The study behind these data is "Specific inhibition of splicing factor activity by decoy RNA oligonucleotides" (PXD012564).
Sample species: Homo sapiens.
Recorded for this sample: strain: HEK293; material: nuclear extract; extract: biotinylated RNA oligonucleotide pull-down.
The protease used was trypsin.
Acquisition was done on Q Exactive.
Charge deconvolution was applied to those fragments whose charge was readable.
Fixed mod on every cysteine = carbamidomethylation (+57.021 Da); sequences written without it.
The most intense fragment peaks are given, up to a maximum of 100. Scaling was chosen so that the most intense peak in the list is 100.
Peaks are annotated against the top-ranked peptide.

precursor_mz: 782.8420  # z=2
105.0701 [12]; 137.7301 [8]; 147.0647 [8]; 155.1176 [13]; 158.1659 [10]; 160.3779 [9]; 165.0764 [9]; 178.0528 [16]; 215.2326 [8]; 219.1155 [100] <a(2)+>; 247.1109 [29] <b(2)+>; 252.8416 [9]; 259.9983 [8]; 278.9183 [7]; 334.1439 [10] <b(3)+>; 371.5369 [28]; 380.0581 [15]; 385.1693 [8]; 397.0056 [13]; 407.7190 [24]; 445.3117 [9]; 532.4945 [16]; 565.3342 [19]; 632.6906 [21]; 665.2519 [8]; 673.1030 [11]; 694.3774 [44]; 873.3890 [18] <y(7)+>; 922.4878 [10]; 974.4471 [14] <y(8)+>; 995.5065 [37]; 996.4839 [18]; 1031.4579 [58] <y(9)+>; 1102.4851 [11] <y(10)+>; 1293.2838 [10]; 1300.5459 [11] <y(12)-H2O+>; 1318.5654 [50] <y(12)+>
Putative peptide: M[+15.9949]VSEAGTGFCFNTK
Probability correct: 90%
Modifications: oxidation on M1
Chemical formula: C66H101N17O23S2
Cleavages seen: 6 of 13
Protein: Large ribosomal subunit protein bL33m (MRPL33, O75394)
Location: 20-33
Species: Homo sapiens
Residues the ladder does not order: M1-V2, G8-K14